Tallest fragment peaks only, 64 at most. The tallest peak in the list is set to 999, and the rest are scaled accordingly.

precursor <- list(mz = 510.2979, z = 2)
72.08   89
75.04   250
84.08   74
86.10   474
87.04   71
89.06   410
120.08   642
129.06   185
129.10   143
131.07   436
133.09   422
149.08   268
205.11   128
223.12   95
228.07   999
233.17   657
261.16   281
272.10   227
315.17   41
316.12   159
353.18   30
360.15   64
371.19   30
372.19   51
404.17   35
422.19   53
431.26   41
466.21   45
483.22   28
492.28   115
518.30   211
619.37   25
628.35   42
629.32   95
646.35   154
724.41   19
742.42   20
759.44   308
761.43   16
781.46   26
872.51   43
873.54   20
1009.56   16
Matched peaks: y4 431.26, y5 +S 518.30, y7 +LQ 759.44, y8 +L 872.51, b2 +FL 261.16, b6 646.35, y1-H2O 129.10, y6-NH3++ 315.17, y7-NH3 742.42, b6-H2O 628.35, b6-NH3 629.32, a2 233.17, internal SGNI 372.19, immonium K-NH3 84.08, immonium L/I 86.10, immonium F 120.08
Best candidate: FLLQSGNIK [99%]
Monoisotopic mass: 1018.5811 Da; Error: +0.1 ppm; Share of listed intensity explained: 43%; Backbone bonds with an ion: 5 of 8; Organism: Plasmodium falciparum; Neutral mass: 1018.581 Da

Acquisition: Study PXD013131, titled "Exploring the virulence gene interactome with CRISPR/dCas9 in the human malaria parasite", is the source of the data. The analysed material came from Plasmodium falciparum 3D7. Sample conditions: strain: 3D7. The peptides result from digestion with trypsin. How were the spectra acquired? On Q Exactive HF-X, using HCD.